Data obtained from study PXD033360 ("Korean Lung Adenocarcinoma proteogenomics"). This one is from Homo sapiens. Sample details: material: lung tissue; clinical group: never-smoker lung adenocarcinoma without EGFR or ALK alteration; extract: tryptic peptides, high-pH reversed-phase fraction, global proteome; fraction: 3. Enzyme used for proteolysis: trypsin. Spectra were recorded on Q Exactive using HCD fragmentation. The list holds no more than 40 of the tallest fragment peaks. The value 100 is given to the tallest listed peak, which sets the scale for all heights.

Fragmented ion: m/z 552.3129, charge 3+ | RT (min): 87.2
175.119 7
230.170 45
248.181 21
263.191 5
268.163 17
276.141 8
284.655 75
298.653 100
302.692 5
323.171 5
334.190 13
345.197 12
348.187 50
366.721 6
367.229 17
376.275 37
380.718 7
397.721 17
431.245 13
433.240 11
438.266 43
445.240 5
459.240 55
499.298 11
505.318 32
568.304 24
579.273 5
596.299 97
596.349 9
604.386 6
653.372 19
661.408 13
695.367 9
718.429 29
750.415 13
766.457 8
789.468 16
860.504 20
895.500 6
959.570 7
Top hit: (tmt)-HAPPQELGPPVQR
Confidence in the match: 99%
Not ruled out: nothing close
PTMs: a TMT 6/10/11-plex tag on the N-terminus
Calculated monoisotopic mass: 1653.9154 Da
Backbone bonds with an ion: 9 of 12
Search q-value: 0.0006
Protein match: Nucleoprotein TPR (TPR, P12270)
Specificity: one end was not made by the enzyme
Fragment annotation:
m/z 175.119: y1
m/z 230.170: whole tag
m/z 268.163: b3^2
m/z 367.229: b1
m/z 380.718: b5^2
m/z 438.266: b2
m/z 445.240: b6^2
m/z 499.298: y4
m/z 596.349: y5
m/z 653.372: y6
m/z 766.457: y7
m/z 895.500: y8
Likely interfering peptide: (tmt)-DNHVVAAGGVEK(tmt)/3 at m/z 551.98, with y1 376.275, b2 459.240, y2 505.318, b3 596.299, y3 604.386, y4 661.408, b4 695.367, y5 718.429, y6 789.468, y7 860.504, y8 959.570